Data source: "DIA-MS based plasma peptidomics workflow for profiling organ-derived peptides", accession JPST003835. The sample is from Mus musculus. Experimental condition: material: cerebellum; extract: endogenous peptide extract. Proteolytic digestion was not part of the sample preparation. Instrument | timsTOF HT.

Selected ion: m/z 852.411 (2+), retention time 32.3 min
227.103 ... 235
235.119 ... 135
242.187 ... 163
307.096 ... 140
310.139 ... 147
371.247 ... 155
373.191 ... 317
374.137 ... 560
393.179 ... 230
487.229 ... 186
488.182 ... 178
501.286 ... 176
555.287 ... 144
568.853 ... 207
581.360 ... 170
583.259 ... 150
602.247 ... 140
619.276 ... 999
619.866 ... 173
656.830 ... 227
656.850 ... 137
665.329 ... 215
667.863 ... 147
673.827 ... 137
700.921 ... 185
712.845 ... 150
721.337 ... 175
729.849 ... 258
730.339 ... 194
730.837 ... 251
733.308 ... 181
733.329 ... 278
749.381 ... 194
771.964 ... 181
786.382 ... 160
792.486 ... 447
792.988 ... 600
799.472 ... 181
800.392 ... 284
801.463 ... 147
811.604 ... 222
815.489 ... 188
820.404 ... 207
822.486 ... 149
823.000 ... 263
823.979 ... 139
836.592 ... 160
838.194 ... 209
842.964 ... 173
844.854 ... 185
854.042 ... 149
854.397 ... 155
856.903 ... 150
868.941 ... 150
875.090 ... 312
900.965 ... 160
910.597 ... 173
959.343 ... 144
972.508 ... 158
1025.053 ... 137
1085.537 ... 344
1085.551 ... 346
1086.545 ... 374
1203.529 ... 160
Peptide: MQLKPMEINPEM(+15.99)LN - almost certain
Modified residues: oxidation on M12 | Elemental formula: C72H122N18O23S3 | Organism: Mus musculus | Measured neutral mass: 1702.807 Da | Residues the ladder does not order: M1-L3, P5-I8, P10-E11
Annotation: y5 (619.276), int. PEM(+15.99) (374.137), b9+i (1086.545), b9 (1085.551), b3 (373.191), y6 (733.329), b12²⁺ (729.849), y3 (393.179), int. NPEM(+15.99) (488.182), b4 (501.286), b12-NH3²⁺ (721.337), b13²⁺ (786.382), y10 (1203.529), y5-NH3 (602.247)